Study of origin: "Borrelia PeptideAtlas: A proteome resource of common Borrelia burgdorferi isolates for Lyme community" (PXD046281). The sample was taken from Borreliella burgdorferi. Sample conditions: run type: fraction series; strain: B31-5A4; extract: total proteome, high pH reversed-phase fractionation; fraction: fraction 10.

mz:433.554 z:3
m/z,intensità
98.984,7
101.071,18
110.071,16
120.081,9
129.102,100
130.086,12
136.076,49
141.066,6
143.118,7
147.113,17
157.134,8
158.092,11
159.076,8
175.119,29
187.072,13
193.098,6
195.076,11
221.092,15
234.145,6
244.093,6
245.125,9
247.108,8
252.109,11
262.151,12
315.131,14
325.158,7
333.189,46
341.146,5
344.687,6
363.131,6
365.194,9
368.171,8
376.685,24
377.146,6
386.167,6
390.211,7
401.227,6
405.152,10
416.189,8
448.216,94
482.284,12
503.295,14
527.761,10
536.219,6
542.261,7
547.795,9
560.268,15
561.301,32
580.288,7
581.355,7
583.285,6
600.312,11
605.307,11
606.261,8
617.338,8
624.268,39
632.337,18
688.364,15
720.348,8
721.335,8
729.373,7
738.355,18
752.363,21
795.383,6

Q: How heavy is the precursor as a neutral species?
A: In daltons, 1297.640, from (m/z − 1.00728) × 3.

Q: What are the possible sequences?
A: INHNTSAIN(+0.98)ASR [confident]

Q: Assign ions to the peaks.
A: 448.216: y4 | 333.189: y3 | 561.301: y5 | 175.119: y1 | 738.355: b7 | 632.337: y6 | 110.071: immonium H | 262.151: y2 | 158.092: y1-NH3 | 245.125: y2-NH3 | 365.194: b3 | 720.348: b7-H2O | 325.158: b6-H2O++ | 580.288: b5

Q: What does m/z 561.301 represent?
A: m/z 561.301 is y5: the last 5 residues (INASR), charge 1+.